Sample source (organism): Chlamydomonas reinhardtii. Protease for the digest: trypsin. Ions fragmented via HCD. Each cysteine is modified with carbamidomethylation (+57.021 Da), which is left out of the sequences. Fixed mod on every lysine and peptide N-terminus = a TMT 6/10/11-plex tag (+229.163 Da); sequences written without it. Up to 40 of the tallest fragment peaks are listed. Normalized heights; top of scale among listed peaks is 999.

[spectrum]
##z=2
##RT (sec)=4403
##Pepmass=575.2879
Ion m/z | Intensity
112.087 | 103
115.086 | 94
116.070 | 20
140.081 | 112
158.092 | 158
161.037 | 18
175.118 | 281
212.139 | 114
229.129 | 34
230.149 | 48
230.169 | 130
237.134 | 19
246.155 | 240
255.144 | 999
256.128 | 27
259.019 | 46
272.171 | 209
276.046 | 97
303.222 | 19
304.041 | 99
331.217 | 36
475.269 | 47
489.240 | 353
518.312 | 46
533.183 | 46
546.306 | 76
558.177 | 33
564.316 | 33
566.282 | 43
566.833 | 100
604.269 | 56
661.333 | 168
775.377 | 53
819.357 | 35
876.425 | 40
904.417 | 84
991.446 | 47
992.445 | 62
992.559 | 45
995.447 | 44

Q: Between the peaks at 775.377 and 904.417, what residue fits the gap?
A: Observed 129.040, residue mass 129.043, matched to glutamate (E).

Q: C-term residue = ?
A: Arginine [R].

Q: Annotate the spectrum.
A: y1+ +R (175.12), y2+ +A (246.16), y5+ +GGE (489.24), y6+ +D (604.27), y9+ +SGA (819.36), b1+ +T (331.22), b3+ +SG (475.27), b4+ +A (546.31), b5+ +D (661.33), b7+ +GG (775.38), b8+ +E (904.42), y1-NH3+ (158.09), y2-NH3+ (229.13), a1+ (303.22), a4+ (518.31), a8+ (876.43), prec-H2O++ (566.28), imm(R-NH3) (112.09), intact tag (230.17)

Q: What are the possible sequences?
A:
#1 TSGADGGEAR 99%

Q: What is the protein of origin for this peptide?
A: Uncharacterized protein (CHLRE_13g564500v5, A0A2K3CZ84), residues 502 to 511.

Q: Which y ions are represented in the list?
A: y1, y2, y5, y6 and y9.

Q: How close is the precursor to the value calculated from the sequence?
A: Calculated m/z 575.2885 implies an error of -1.1 ppm.